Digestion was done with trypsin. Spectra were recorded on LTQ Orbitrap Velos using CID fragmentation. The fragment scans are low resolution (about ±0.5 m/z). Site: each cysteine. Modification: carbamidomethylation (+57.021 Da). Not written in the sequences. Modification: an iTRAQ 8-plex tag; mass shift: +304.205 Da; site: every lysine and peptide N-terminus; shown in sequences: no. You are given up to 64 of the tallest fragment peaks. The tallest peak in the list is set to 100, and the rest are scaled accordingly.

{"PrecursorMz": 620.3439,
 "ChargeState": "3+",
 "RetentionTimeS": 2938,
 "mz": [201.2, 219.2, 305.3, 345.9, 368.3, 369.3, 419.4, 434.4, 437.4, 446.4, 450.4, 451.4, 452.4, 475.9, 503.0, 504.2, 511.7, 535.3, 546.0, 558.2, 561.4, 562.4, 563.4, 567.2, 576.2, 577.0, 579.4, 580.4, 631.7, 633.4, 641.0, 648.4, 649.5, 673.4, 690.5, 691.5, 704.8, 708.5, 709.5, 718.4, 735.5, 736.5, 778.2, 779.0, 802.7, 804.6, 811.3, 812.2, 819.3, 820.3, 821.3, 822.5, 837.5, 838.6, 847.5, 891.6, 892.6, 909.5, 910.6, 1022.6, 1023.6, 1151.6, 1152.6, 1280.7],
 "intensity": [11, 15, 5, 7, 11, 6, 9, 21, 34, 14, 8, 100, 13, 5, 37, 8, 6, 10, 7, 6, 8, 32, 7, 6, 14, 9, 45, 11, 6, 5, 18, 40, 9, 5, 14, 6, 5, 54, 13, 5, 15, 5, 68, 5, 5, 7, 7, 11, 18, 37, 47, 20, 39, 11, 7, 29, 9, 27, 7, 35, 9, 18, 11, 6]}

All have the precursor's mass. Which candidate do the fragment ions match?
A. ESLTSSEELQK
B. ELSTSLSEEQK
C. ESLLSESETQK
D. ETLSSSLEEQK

ETLSSSLEEQK, option D. How many b and y ions does each candidate match? 10 for A, 12 for B, 4 for C and 16 for D.

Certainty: high, 99%
Annotation: 368.3 -> b4^2+ | 419.4 -> y4^2+ | 434.4 -> b1 | 446.4 -> b6-H2O^2+ | 451.4 -> y1 | 452.4 -> y1 M+1 | 475.9 -> y5^2+ | 503.0 -> b7-H2O^2+ | 535.3 -> b2 | 561.4 -> y2-H2O | 562.4 -> y2-NH3 or y7^2+ | 576.2 -> b8^2+ | 579.4 -> y2 | 580.4 -> y2 M+1 | 641.0 -> b9^2+ | 648.4 -> b3 | 649.5 -> b3 M+1 | 690.5 -> y3-H2O | 708.5 -> y3 | 709.5 -> y3 M+1 | 735.5 -> b4 | 736.5 -> b4 M+1 | 804.6 -> b5-H2O | 837.5 -> y4 | 838.6 -> y4 M+1 | 891.6 -> b6-H2O | 892.6 -> b6-H2O M+1 | 909.5 -> b6 | 910.6 -> b6 M+1 | 1022.6 -> b7 | 1023.6 -> b7 M+1 | 1151.6 -> b8 | 1152.6 -> b8 M+1 | 1280.7 -> b9